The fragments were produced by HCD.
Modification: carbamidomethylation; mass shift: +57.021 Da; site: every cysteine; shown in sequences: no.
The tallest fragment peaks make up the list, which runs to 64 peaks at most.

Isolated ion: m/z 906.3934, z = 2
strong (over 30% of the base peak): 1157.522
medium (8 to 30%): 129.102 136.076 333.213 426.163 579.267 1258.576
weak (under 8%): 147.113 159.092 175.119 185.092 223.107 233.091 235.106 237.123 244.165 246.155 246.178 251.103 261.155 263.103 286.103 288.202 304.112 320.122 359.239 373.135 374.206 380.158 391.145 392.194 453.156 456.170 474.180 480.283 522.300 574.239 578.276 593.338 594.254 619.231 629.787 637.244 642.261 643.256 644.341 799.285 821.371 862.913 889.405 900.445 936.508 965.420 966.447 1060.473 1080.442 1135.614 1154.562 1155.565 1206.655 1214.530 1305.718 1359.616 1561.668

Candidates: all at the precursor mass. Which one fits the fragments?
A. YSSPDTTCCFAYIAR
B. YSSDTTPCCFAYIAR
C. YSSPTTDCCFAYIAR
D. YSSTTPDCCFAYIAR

Pick B, YSSDTTPCCFAYIAR. The counts of b and y ions that match are 9 for A, 15 for B, 9 for C and 9 for D.

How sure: 0.99
Assignments: immonium Y = 136.076, y1 = 175.119, a2 = 223.107, b2-H2O = 233.091, internal-AY = 235.106, y2 = 246.155, b2 = 251.103, internal-SDT-H2O = 286.103, internal-SDT = 304.112, b3-H2O = 320.122, y3 = 359.239, internal-SSDT = 391.145, b4 = 453.156, y4 = 522.300, y9++ = 579.267, y5 = 593.338, y10++ = 629.787, b6-H2O = 637.244, internal-PCCFAY = 799.285, y7 = 900.445, y8 = 1060.473, y9 = 1157.522, y10 = 1258.576, y11 = 1359.616, y13 = 1561.668